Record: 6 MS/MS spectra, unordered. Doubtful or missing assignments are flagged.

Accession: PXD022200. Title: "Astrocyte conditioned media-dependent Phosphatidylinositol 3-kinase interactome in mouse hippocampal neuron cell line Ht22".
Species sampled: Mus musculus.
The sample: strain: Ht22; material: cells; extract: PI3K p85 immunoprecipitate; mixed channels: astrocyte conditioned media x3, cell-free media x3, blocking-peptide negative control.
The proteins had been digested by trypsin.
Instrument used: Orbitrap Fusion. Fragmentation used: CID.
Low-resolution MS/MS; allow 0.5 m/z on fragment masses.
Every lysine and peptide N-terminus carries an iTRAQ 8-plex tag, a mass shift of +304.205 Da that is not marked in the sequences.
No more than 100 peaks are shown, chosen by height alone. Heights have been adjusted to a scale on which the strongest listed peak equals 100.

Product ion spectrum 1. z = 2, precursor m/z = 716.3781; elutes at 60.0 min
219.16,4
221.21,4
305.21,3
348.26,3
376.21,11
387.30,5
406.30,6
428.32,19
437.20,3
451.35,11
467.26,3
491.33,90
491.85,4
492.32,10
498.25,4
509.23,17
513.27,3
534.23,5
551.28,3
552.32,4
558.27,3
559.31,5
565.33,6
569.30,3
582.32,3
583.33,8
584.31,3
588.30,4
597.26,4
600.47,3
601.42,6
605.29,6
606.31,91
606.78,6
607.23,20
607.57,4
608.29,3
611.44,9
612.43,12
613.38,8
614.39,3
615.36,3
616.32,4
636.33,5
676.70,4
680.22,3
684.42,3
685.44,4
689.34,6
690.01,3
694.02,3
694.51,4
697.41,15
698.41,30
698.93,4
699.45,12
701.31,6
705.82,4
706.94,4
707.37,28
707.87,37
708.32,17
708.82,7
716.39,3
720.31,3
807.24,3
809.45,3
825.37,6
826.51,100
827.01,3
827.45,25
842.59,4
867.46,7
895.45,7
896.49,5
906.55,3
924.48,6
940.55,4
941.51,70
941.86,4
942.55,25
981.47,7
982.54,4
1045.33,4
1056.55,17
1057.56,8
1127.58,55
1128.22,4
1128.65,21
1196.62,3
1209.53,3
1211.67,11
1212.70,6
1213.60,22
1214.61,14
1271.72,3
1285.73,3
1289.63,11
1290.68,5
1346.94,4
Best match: ADN(+0.98)NFNK
Assignment confidence: 0.90
Other possibilities: ADNN(+0.98)FNK (0.10)
Positional isomers that this scan does not fully resolve.
Precursor neutral mass: 1430.742 Da
Annotated peaks (first sequence):
y4: 826.51
b3: 606.31
b2: 491.33
y5: 941.51
p-H2O^2+: 707.87
y6: 1056.55
y1: 451.35
b1: 376.21
y6 13C: 1057.56
b6: 981.47
b5: 867.46
y2: 565.33
y5-NH3: 924.48
y3-H2O: 694.51
b6 13C: 982.54
b3-H2O: 588.30
a1: 348.26
y4-NH3: 809.45
b4: 720.31

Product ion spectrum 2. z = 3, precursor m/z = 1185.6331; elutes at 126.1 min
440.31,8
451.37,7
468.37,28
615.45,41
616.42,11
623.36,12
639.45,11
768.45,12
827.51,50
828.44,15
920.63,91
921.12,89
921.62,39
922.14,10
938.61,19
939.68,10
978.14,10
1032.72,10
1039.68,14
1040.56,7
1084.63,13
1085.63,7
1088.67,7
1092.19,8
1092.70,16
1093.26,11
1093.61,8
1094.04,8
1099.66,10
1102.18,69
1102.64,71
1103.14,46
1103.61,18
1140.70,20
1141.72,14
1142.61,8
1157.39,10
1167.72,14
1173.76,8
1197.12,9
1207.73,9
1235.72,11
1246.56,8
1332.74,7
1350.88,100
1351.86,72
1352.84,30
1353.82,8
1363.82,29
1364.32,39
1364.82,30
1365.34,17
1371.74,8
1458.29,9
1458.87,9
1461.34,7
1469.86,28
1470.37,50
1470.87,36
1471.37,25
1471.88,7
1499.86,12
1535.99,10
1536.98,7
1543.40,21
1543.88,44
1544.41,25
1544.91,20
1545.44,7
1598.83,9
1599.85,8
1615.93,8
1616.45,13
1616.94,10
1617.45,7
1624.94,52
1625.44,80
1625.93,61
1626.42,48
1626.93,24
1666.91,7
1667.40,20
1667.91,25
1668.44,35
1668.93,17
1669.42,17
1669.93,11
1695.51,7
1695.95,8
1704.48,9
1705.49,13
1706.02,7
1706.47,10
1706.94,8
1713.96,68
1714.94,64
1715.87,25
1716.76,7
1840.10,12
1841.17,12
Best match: YFPDGTVTWEVDGKPLTTGIETSK selected as M+1
Assignment confidence: 0.99
Precursor neutral mass: 3553.877 Da (M+1 peak)
Annotated peaks:
y10: 1350.88
y12^2+: 920.63
y10 13C: 1351.86
b14^2+: 1102.64
b4: 827.51
y22^2+: 1470.37
y23^2+: 1543.88
b2: 615.45
y20^2+: 1364.32
b1: 468.37
y8: 1140.70
y6: 938.61
b4 13C: 828.44
y8 13C: 1141.72
b8-H2O: 1167.72
y7: 1039.68
b7: 1084.63
y12: 1840.10
y12 13C: 1841.17
y4: 768.45
b22-H2O^2+: 1499.86
y17^2+ or y9-H2O: 1235.72
b2 13C: 616.42
y3: 639.45
y6 13C: 939.68
y13^2+: 978.14
b21^2+: 1458.29
b16^2+: 1207.73
a1: 440.31
y15^2+: 1092.19
b9: 1371.74
b7 13C: 1085.63
y1: 451.37
y22-H2O^2+: 1461.34
y7 13C: 1040.56

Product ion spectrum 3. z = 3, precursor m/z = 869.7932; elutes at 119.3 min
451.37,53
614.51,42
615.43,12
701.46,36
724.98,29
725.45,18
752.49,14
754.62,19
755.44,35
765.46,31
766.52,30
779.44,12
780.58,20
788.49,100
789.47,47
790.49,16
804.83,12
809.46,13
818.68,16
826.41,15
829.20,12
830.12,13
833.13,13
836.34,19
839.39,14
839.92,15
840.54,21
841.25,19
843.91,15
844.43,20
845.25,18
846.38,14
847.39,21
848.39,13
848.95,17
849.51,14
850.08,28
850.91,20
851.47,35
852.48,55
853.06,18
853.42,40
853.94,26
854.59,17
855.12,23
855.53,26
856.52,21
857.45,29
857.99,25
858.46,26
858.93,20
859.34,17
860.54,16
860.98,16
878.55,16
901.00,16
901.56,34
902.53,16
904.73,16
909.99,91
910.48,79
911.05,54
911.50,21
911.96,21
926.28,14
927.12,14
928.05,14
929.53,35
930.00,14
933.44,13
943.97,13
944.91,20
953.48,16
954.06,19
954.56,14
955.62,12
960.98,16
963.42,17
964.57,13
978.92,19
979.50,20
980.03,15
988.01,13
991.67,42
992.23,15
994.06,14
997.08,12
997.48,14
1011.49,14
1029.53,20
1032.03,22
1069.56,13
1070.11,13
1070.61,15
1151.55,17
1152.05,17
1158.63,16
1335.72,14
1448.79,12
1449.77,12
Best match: ELTTEIDN(+0.98)NIEQISSYK selected as M+1
Assignment confidence: 0.45
Other possibilities: ELTTEIDNN(+0.98)IEQISSYK selected as M+1 (0.45)
Precursor neutral mass: 2606.358 Da (M+1 peak)
Annotated peaks (first sequence):
y4: 788.49
b13^2+: 909.99
y1: 451.37
b6: 991.67
y2: 614.51
y3: 701.46
y13^2+: 929.53
y5: 901.56
b10^2+: 724.98
y5 13C: 902.53
b5: 878.55
y7: 1158.63
b14^2+: 953.48
b9: 1335.72
y2 13C: 615.43
b15^2+: 997.08
b10: 1448.79
b10 13C: 1449.77

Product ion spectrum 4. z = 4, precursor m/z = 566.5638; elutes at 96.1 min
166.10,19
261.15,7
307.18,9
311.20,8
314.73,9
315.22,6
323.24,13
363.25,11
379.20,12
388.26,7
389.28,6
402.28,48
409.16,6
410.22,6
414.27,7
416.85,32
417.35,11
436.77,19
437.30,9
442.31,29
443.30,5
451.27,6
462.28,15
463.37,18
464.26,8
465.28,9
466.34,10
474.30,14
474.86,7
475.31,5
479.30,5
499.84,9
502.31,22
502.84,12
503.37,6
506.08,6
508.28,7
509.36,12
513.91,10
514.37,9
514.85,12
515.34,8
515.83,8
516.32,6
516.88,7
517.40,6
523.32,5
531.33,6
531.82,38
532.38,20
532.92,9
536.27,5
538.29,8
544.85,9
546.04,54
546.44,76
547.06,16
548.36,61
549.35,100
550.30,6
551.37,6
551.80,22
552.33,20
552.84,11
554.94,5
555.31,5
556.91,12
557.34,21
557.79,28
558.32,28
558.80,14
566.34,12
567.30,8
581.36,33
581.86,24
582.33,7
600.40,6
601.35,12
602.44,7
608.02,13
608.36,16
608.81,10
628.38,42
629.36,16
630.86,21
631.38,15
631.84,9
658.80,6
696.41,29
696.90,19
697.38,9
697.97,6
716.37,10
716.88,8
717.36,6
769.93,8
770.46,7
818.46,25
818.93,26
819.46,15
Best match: HWPFMVVN(+0.98)DAGRPK
Assignment confidence: 0.98
Precursor neutral mass: 2262.226 Da
Annotated peaks:
y12^3+: 546.44
y2: 548.36
b2: 628.38
y7^2+: 531.82
y8^2+: 581.36
y5^2+: 416.85
b1: 442.31
y10^2+: 696.41
y12^2+: 818.46
b5^2+: 502.31
b6^2+: 551.80
y9^2+: 630.86
b4^2+: 436.77
b2 13C: 629.36
b7^2+: 601.35
b3^2+: 363.25
b9^2+: 716.37
b2^2+: 314.73
y11^2+: 769.93
a1: 414.27
a2: 600.40
y1: 451.27
b1 13C: 443.30

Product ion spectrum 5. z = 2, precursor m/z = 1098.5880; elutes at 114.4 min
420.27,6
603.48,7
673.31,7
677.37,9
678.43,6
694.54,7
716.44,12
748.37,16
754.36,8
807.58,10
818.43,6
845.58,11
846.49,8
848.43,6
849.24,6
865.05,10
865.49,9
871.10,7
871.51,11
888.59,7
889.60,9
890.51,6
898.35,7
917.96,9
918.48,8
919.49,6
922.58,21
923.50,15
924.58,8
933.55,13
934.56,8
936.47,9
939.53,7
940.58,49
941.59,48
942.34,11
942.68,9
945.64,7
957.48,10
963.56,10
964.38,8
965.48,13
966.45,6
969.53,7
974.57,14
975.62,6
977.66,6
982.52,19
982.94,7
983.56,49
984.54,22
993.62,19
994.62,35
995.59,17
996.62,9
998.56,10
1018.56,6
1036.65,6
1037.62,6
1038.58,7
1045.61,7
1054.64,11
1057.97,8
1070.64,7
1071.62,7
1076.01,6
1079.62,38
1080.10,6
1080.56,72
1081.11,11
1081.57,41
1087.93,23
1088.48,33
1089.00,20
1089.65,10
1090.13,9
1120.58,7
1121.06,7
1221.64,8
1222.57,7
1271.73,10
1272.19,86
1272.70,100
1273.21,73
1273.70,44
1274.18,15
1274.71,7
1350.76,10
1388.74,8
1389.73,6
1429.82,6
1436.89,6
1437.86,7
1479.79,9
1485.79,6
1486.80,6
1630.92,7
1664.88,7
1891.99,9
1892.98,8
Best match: VQALEEANNDLENK selected as M+1
Assignment confidence: 0.90
Precursor neutral mass: 2195.161 Da (M+1 peak)
Annotated peaks:
y5: 922.58
y5 13C: 923.50
b6: 974.57
b4: 716.44
b5: 845.58
b6-NH3: 957.48
y9: 1350.76
y4: 807.58
y10: 1479.79
y3-NH3: 677.37
y8: 1221.64
b10: 1388.74
b5 13C: 846.49
b3: 603.48
b7: 1045.61
y3: 694.54
y8 13C: 1222.57
b12: 1630.92
b10 13C: 1389.73
y6-H2O: 1018.56
y6: 1036.65
b6 13C: 975.62

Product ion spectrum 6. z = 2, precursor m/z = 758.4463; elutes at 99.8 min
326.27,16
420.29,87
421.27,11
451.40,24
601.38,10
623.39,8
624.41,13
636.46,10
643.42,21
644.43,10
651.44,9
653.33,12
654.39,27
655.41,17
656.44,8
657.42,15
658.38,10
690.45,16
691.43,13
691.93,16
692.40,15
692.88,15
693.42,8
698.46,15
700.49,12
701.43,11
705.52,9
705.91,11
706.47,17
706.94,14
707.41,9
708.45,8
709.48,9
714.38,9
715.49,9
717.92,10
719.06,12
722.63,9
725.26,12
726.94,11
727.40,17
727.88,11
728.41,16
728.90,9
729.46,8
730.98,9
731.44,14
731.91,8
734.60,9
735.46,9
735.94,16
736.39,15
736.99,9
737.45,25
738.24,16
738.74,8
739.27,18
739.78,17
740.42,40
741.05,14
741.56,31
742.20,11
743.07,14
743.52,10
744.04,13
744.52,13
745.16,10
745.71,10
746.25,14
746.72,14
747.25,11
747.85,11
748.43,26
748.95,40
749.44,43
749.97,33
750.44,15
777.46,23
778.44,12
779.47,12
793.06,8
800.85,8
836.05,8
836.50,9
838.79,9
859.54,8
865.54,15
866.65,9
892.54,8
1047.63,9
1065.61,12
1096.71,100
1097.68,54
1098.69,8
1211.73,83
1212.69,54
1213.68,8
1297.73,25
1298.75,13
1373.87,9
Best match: N(+0.98)GFIQSLK
Assignment confidence: 0.95
Precursor neutral mass: 1514.878 Da
Annotated peaks:
y7: 1096.71
b1: 420.29
y7 13C: 1097.68
p-H2O^2+: 749.44
b4: 737.45
y1: 451.40
b5: 865.54
b3: 624.41
b7: 1065.61
b1 13C: 421.27
b5 13C: 866.65
b7-H2O: 1047.63
y3: 651.44
y5: 892.54